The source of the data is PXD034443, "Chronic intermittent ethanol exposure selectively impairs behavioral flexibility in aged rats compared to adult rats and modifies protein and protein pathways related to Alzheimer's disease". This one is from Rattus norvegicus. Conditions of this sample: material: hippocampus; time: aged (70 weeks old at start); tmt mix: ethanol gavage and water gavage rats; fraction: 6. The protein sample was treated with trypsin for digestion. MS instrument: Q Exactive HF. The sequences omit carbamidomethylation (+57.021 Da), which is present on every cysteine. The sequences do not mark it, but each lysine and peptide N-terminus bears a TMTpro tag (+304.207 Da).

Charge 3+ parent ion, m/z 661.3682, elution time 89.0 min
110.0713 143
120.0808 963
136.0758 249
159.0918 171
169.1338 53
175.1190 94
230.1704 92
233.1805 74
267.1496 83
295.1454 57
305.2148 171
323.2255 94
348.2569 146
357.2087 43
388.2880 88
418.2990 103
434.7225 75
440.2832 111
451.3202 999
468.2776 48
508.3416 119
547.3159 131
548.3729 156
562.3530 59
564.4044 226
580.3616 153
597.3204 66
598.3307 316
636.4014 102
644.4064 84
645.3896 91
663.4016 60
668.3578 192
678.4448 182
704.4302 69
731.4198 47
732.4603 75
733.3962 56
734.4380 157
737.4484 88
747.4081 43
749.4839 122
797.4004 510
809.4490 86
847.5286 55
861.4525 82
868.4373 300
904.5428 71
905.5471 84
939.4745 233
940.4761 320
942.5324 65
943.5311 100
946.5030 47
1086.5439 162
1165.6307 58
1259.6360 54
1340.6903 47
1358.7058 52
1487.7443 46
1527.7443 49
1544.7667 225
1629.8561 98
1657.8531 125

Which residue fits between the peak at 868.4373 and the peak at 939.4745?
The gap equals 71.0372 and corresponds to alanine (A), which has a residue mass of 71.0371.

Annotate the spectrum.
451.3202 [y1] | 120.0808 [immonium F] | 797.4004 [b4] | 868.4373 [b5] | 136.0758 [immonium Y] | 939.4745 [b6] | 564.4044 [y2] | 668.3578 [b3] | 678.4448 [y3] | 305.2148 [cleaved tag] | 1086.5439 [b7] | 749.4839 [y4] | 440.2832 [a1] | 267.1496 [internal FF-CO] | 732.4603 [y4-NH3] | 597.3204 [b2] | 295.1454 [internal FF] | 468.2776 [b1]

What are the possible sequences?
YEAEAAFFANLK
Confidence: 99%

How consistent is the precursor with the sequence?
Referenced to the computed m/z of 661.3675, the error is +1.1 ppm.

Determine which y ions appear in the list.
y1, y2, y3 and y4.

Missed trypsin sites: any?
Zero missed sites.